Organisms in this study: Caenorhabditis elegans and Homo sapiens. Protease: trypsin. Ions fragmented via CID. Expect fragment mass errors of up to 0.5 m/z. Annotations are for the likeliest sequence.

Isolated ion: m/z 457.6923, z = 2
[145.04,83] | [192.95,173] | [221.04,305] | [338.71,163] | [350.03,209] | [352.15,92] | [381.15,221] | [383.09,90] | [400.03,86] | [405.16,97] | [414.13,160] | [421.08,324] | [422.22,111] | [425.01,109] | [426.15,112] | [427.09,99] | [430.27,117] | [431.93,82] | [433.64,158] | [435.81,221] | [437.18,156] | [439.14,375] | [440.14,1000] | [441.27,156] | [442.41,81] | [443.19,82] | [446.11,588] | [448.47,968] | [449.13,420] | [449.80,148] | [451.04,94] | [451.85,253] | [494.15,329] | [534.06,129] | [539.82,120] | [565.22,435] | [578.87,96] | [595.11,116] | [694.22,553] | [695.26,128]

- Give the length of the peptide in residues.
  Length: 8 residues.

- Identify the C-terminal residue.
  That is lysine (K).

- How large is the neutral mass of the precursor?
  913.370 Da, calculated as (m/z − 1.00728) × 2.

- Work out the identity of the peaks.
  y3 +M[Oxidation]SK (381.15), y4 +I (494.15), y5 +A (565.22), y6 +E (694.22), y7++ +A (383.09), b2 +C[Methylthio]A (221.04), b3 +E (350.03), b4 +A (421.08), b5 +I (534.06), a2 (192.95), p-H2O++ (448.47), b4 iso1 (422.22), y6 iso1 (695.26)

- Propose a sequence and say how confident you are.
  C[Methylthio]AEAIM[Oxidation]SK
Confidence in the match: confident

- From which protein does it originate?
  Myosin-4 (unc-54, P02566, Caenorhabditis elegans), residues 746 to 753.